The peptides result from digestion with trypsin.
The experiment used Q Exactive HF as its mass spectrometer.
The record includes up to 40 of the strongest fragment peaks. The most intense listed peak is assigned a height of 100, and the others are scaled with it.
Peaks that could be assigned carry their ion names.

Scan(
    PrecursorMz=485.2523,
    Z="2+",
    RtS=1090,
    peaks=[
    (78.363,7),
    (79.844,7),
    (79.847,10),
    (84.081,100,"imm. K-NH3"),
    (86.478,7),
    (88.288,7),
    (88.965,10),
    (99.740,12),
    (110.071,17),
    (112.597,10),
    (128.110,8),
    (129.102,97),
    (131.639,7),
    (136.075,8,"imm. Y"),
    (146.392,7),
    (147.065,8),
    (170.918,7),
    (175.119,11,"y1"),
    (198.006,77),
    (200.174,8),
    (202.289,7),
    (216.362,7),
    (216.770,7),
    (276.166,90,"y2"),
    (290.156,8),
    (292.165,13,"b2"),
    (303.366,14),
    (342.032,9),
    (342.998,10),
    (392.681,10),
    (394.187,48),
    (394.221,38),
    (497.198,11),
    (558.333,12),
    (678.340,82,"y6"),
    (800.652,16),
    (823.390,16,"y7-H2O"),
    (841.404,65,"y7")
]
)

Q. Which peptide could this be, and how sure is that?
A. KYTVSDTR
Est. probability: 99%

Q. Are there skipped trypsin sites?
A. The chain stayed uncut after K1, which makes 1.